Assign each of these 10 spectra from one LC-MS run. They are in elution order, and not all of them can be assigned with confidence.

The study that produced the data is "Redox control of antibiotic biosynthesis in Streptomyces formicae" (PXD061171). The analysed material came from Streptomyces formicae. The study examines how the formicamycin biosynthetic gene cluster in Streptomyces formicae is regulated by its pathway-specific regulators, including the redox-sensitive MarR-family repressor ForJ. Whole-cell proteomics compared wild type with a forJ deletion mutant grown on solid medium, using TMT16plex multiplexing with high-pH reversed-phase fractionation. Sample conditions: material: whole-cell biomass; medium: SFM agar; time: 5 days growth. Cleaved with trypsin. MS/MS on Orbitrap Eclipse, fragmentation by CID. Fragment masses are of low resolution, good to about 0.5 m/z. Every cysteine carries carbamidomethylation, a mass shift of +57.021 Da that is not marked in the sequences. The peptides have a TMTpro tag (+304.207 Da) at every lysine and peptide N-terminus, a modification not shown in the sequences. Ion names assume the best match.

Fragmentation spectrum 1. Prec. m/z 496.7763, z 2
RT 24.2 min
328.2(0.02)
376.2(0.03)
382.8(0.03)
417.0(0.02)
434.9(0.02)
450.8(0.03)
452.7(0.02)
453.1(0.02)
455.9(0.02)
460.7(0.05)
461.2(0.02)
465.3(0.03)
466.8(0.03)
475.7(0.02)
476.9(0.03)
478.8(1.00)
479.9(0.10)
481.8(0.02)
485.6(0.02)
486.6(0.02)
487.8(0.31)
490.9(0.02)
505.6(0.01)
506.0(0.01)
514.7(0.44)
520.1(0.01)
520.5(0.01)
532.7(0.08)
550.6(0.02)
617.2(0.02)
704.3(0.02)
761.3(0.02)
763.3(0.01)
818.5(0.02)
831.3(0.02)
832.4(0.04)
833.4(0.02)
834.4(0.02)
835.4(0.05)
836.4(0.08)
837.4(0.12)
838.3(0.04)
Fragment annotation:
b7: 818.5
precursor-H2O^2: 487.8
Match: ASGPSGGR (prob. 0.80) or AEANAGR (prob. 0.10)

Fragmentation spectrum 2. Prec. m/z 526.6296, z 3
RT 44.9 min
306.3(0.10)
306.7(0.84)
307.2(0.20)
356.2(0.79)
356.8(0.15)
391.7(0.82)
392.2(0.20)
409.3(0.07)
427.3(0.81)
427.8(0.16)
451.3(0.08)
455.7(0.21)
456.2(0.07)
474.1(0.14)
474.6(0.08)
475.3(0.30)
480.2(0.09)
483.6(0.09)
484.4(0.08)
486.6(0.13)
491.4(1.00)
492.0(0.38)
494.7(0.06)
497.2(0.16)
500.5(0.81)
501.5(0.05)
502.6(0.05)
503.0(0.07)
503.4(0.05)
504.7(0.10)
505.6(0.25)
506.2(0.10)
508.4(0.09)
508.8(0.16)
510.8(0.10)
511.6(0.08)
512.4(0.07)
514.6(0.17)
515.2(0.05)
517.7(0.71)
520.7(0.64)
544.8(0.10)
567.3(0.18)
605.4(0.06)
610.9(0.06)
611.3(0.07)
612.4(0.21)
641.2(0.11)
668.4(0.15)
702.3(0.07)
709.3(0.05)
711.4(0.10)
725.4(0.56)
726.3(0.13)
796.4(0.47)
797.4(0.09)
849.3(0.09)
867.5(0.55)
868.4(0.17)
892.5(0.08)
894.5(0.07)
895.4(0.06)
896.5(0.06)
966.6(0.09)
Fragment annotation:
y3 +YAR: 409.3
y4 +A: 480.2
y5 +S: 567.3
y6 +T: 668.4
y7 +G: 725.4
y8 +A: 796.4
y9 +A: 867.5
y10 +V: 966.6
y10^2: 483.6
b2 +AV: 475.3
b3 +H: 612.4
b3^2: 306.7
b4 +V: 711.4
b4^2: 356.2
b5^2 +A: 391.7
b6^2 +A: 427.3
b7^2 +G: 455.7
b8^2 +T: 506.2
b12^2: 702.3
b7-H2O: 892.5
precursor-H2O^3: 520.7
y7 M+1: 726.3
y8 M+1: 797.4
y9 M+1: 868.4
Match: AVHVAAGTSAYAR (prob. 0.99)
Elemental formula: C63[13C]7H113N19[15N]2O20
Cleavages seen: 10 of 12
Protein match: Deoxyribodipyrimidine photolyase (KY5_4394c, A0A291QCQ9)
Position in protein: 94-106

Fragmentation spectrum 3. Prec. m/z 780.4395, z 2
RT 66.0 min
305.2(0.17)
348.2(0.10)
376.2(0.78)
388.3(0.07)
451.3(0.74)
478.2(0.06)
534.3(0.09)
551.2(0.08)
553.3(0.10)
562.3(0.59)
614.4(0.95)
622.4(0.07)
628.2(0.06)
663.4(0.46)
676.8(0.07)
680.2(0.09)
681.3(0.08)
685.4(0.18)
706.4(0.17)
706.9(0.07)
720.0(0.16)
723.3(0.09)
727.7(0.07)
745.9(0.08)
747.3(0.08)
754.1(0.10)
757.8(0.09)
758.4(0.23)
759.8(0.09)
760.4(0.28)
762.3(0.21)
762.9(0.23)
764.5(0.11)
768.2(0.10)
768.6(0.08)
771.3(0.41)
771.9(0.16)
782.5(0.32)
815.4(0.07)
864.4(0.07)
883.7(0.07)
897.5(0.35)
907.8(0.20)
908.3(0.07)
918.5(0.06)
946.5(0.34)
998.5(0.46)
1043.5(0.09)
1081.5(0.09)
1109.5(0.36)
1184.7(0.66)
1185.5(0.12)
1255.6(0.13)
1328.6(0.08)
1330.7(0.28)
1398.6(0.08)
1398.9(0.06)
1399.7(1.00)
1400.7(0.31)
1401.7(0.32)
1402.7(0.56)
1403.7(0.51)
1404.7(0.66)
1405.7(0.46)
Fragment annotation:
y1 +K: 451.3
y2 +Y: 614.4
y3 +A: 685.4
y4 +P: 782.5
y5 +D: 897.5
y6 +T: 998.5
y7 +W: 1184.7
b1 +A: 376.2
b2 +W: 562.3
b3 +T: 663.4
b6 +DPA: 946.5
b7 +Y: 1109.5
y4-H2O: 764.5
b4-H2O: 760.4
a1: 348.2
a2: 534.3
a6: 918.5
a7: 1081.5
precursor-H2O^2: 771.3
y7 M+1: 1185.5
Match: AWTDPAYK (prob. 0.99)
Elemental formula: C61[13C]14H112N12[15N]4O19
Cleavages seen: 7 of 7
Protein match: nitrile hydratase (KY5_3067c, A0A291Q9C3)
Position in protein: 55-62

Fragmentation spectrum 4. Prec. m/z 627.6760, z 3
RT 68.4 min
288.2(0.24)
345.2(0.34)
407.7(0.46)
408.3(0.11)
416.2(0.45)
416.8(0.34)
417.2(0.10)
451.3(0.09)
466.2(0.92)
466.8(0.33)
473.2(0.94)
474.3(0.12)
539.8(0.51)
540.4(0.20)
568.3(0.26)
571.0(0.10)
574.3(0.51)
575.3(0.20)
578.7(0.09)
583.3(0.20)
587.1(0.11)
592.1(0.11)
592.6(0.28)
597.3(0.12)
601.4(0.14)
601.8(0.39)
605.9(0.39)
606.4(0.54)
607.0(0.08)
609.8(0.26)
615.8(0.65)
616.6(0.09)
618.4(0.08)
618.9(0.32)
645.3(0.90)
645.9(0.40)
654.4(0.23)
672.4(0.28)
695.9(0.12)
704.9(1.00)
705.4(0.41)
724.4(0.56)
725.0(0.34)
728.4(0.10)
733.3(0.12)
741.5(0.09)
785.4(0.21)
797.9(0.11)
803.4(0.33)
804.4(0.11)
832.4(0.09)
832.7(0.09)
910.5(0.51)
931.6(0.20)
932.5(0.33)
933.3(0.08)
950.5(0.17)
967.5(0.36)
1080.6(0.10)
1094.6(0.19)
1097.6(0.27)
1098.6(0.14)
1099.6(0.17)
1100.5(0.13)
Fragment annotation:
y4: 416.2
y5 +G: 473.2
y6 +T: 574.3
y7 +A: 645.3
y9 +GT: 803.4
y10 +F: 950.5
b7: 832.4
b8 +V: 931.6
b9^2 +F: 539.8
b10^2 +G: 568.3
b11^2 +T: 618.9
b12^2 +A: 654.4
b13^2 +T: 704.9
y8-H2O: 728.4
y9-H2O: 785.4
b11-H2O^2: 609.8
b13-H2O^2: 695.9
b14-H2O^2: 724.4
b6 or b14^2: 733.3
y5 M+1: 474.3
y6 M+1: 575.3
y9 M+1: 804.4
Match: GGGGVTVVFGTATGPGSR (prob. 0.90)
Elemental formula: C75[13C]7H134N22[15N]2O26
Cleavages seen: 8 of 17
Protein match: Integrin-like protein (KY5_7577, A0A291QMC9)
Position in protein: 55-72

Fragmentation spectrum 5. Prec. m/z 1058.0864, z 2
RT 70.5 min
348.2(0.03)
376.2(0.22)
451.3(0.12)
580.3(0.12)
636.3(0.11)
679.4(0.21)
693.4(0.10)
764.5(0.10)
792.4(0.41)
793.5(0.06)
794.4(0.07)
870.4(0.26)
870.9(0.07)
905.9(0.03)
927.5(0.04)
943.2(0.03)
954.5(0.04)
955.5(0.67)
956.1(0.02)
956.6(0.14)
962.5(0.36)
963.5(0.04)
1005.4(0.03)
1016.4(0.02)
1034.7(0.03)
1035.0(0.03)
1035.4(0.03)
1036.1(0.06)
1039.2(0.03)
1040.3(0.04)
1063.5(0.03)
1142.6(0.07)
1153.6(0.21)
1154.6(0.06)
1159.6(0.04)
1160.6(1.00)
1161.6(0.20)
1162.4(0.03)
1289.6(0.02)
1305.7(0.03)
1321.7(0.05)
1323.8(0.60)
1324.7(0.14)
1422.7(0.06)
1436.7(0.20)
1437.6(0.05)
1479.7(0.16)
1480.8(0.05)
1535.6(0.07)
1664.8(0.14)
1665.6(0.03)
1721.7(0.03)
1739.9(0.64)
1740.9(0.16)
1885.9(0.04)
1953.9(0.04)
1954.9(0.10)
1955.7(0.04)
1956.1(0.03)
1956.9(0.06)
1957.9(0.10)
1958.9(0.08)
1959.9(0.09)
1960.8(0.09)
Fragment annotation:
y1 +K: 451.3
y2 +E: 580.3
y3 +V: 679.4
y4 +D: 794.4
y6 +PA: 962.5
y7 +T: 1063.5
y8 +P: 1160.6
y9 +Y: 1323.8
y10 +V: 1422.7
y11 +G: 1479.7
y13 +PY: 1739.9
y13^2: 870.4
b1 +A: 376.2
b3 +PY: 636.3
b4 +G: 693.4
b5 +V: 792.4
b6 +Y: 955.5
b8 +PT: 1153.6
b10 +PA: 1321.7
b11 +D: 1436.7
b12 +V: 1535.6
b13 +E: 1664.8
y8-H2O: 1142.6
y9-H2O: 1305.7
a1: 348.2
a5: 764.5
a6: 927.5
b5 M+1: 793.5
y6 M+1: 963.5
b8 M+1: 1154.6
y8 M+1: 1161.6
y9 M+1: 1324.7
b11 M+1: 1437.6
y11 M+1: 1480.8
b13 M+1: 1665.6
y13 M+1: 1740.9
Match: APYGVYPTPADVEK (prob. 0.99)
Elemental formula: C86[13C]14H153N17[15N]4O28
Cleavages seen: 11 of 13
Protein match: Chorismate synthase (aroC, A0A291Q388)
Position in protein: 180-193

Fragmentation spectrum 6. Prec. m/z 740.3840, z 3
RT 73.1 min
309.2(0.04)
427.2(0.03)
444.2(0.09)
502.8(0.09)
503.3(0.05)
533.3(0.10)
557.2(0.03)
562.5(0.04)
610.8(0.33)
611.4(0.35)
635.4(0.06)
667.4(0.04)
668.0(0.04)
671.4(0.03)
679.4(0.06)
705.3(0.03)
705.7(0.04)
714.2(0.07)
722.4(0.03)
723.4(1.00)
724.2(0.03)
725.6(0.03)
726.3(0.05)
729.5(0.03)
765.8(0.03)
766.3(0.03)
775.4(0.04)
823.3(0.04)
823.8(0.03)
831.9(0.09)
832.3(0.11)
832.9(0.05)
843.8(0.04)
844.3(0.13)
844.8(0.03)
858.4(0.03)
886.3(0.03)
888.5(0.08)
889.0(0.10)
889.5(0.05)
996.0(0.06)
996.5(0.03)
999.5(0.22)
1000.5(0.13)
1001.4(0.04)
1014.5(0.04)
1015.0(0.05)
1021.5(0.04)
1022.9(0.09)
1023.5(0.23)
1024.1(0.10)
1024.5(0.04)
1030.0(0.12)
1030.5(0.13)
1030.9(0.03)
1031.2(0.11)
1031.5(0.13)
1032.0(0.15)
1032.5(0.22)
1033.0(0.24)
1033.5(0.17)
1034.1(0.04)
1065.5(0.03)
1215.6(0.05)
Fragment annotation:
y4: 444.2
y8: 886.3
y9 +L: 999.5
y11 +TD: 1215.6
y14^2 +RWE: 844.3
b2 +LD: 533.3
b5^2 +RWE: 502.8
b7^2 +TD: 610.8
b8^2 +L: 667.4
b11^2 +NTN: 832.3
b12^2 +I: 888.5
b15^2 +PGD: 1023.5
y4-NH3: 427.2
y9 M+1: 1000.5
Match: LDRWETDLNTNIPGDR (prob. 0.99)
Elemental formula: C89[13C]7H152N26[15N]2O32
Cleavages seen: 7 of 15
Protein match: Beta-lactamase (KY5_5681c, A0A291QG68)
Position in protein: 175-190

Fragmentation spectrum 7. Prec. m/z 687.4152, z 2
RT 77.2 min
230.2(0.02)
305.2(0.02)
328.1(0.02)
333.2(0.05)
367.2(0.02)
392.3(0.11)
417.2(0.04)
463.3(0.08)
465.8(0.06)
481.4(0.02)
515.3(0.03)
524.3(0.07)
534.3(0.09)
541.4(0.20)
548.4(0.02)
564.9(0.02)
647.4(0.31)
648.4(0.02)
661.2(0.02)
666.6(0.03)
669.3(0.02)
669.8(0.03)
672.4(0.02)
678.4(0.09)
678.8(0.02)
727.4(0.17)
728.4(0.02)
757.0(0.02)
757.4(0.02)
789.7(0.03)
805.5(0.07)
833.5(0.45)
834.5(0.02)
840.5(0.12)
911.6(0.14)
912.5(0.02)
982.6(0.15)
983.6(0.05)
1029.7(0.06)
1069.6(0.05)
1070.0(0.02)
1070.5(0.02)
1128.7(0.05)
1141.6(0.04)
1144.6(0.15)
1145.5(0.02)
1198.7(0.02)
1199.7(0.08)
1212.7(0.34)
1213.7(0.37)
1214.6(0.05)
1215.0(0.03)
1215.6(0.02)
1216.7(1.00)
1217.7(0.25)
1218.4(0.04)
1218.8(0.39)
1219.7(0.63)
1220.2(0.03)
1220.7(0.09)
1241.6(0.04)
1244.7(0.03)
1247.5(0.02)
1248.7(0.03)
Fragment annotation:
y5: 541.4
y6 +W: 727.4
y7 +L: 840.5
y8 +A: 911.6
y9 +A: 982.6
b1 +S: 392.3
b2 +A: 463.3
b3 +A: 534.3
b4 +L: 647.4
b5 +W: 833.5
b7 +PV: 1029.7
b8 +V: 1128.7
b9 +A: 1199.7
y3-NH3: 328.1
y5-NH3: 524.3
a5: 805.5
precursor-H2O^2: 678.4
b4 M+1: 648.4
y6 M+1: 728.4
b5 M+1: 834.5
y9 M+1: 983.6
Match: SAALWPVVAR (prob. 0.99)
Elemental formula: C58[13C]7H105N15[15N]2O15
Cleavages seen: 8 of 9
Protein match: NTP pyrophosphohydrolase MazG putative catalytic core domain-containing protein (KY5_2578, A0A291Q7U5)
Position in protein: 2-11

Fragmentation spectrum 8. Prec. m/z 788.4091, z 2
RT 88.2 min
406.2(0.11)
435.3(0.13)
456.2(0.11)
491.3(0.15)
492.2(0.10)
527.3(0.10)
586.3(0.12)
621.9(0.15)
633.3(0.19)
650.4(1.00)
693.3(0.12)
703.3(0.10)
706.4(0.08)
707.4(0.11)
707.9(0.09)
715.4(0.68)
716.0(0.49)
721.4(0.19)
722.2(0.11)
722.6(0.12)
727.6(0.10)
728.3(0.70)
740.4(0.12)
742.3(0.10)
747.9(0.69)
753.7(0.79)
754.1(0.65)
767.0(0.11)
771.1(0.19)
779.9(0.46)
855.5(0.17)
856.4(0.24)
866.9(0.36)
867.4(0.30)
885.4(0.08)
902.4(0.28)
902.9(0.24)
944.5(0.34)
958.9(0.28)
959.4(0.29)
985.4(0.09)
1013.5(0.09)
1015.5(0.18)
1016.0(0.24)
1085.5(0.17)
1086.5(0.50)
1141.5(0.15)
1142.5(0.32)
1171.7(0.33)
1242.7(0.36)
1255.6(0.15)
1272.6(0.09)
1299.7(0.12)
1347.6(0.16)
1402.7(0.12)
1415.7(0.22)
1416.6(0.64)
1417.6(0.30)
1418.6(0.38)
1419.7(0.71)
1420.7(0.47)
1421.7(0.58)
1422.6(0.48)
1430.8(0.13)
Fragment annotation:
y3 +LFR: 435.3
y7: 855.5
y9 +TE: 1085.5
b1 +W: 491.3
b3 +TE: 721.4
b7: 1141.5
b3-H2O: 703.3
a3: 693.3
a4: 856.4
b3 M+1: 722.2
Match: WTEYGAELFR (prob. 0.90)
Elemental formula: C68[13C]7H107N15[15N]2O20
Cleavages seen: 3 of 9
Protein match: Proline--tRNA ligase (proS, A0A291QGY0)
Position in protein: 90-99

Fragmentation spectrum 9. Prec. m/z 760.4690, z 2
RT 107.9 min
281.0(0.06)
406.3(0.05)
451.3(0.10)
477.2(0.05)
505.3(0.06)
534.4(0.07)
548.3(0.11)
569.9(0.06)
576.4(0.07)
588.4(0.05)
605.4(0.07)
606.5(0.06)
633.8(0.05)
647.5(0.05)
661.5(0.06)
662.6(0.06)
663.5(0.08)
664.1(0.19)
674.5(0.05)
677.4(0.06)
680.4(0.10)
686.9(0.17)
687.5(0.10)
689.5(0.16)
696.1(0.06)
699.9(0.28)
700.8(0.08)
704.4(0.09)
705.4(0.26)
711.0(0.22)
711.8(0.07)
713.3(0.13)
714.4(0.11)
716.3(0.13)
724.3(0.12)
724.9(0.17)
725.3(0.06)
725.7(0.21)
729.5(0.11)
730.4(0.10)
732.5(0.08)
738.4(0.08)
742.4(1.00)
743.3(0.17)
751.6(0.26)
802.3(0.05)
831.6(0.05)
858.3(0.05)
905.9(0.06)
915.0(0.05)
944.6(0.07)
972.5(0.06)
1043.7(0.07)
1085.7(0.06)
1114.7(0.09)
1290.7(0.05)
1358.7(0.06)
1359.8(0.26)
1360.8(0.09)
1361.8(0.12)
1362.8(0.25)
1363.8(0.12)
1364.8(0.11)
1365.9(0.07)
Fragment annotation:
y6: 831.6
y8 +VL: 1043.7
y9 +A: 1114.7
b1 +T: 406.3
b2 +A: 477.2
b3 +V: 576.4
b4 +L: 689.5
b6 +PW: 972.5
b7 +I: 1085.7
a4: 661.5
y4 or a3: 548.3
precursor-H2O^2: 751.6
Match: TAVLPWILFR (prob. 0.90)
Elemental formula: C69[13C]7H119N15[15N]2O15
Cleavages seen: 6 of 9
Protein match: Glycosyl transferase, family 2 (KY5_3198c, A0A291Q9L9)
Position in protein: 314-323

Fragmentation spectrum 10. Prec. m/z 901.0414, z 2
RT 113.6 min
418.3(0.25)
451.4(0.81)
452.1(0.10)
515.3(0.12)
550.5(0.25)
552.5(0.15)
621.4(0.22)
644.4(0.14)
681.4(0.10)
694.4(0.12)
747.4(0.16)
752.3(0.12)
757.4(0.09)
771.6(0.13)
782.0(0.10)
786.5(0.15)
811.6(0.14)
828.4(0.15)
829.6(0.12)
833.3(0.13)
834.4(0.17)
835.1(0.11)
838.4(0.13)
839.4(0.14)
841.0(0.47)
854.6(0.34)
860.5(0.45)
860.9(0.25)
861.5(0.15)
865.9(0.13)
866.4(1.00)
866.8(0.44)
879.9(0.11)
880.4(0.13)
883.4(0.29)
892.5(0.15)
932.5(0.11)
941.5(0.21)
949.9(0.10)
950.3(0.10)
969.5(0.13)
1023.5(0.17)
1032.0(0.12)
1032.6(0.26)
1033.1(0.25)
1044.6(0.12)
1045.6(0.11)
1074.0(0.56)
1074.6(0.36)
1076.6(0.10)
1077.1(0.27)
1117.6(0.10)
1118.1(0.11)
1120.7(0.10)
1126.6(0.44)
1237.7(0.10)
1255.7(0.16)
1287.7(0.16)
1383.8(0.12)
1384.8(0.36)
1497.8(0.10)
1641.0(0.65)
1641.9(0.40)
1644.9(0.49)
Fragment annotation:
y5: 515.3
y6 +E: 644.4
y7 +I: 757.4
y9 +AL: 941.5
y13: 1383.8
b1 +I: 418.3
b4 +EEA: 747.4
b5 +I: 860.5
b7 +AL: 1044.6
y12-NH3: 1237.7
Match: IEEAIALIEAGVLR (prob. 0.90)
Elemental formula: C75[13C]7H142N18[15N]2O24
Cleavages seen: 6 of 13
Protein match: Nitrogen regulatory protein P-II (KY5_6722, A0A291QIW5)
Position in protein: 495-508